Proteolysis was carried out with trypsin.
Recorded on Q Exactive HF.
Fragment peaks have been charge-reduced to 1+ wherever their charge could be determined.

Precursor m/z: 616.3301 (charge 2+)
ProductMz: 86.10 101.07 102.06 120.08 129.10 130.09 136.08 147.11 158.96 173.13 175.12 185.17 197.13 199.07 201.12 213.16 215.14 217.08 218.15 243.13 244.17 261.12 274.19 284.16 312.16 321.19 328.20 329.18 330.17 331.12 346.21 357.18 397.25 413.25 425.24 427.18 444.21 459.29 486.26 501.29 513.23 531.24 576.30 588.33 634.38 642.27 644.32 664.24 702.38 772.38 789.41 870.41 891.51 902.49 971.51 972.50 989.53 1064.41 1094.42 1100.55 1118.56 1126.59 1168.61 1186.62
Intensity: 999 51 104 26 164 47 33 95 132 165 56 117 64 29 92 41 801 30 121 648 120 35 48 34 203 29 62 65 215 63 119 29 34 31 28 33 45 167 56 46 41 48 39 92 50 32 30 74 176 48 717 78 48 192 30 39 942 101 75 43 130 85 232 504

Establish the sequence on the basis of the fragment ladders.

The precursor is at m/z 616.3301, its charge is 2+, and its neutral mass is 1230.646 Da.

y ladder as read from the C-terminus, with water plus a proton (19.018) as the base:
y1 147.11: +128.09 = K
y2 218.15: +71.04 = A
y3 346.21: +128.06 = Q
y4 459.29: +113.08 = L/I
y5 588.33: +129.04 = E
y6 702.38: +114.05 = N
y7 789.41: +87.03 = S
y8 902.49: +113.08 = L/I
y9 989.53: +87.04 = S
y10 1118.56: +129.03 = E
Last y ion to MH+: 113.09 = L/I

b ladder, read from the N-terminal end, beginning with a proton (1.007):
b2 243.13: +242.12 = a gap consistent with E + L/I, or K + N
b3 330.17: +87.04 = S
b ion 644.32: +314.15 = a gap consistent with Q + W

Peptide match LESLSNELQAK; calc. mass 1230.646 Da. The steps do not tell L from I, so the letters chosen there are not shown by the ladders.

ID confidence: 0.99
Peak labels: immonium L/I 86.10, immonium Q 101.07, immonium E 102.06, y1-H2O 129.10, y1-NH3 130.09, y1 147.11, internal ES-H2O 199.07, y2-NH3 201.12, a2 215.14, internal ES 217.08, y2 218.15, b2 243.13, b3-H2O 312.16, y3-H2O 328.20, y3-NH3 329.18, b3 330.17, internal SNE 331.12, y3 346.21, internal NEL 357.18, b4-H2O 425.24, internal LSNE 444.21, y4 459.29, y9-H2O^2 486.26, y5 588.33, b6 644.32, y6 702.38, y7-NH3 772.38, y7 789.41, y8 902.49, y9-H2O 971.51, y9-NH3 972.50, y9 989.53, y10-H2O 1100.55, y10 1118.56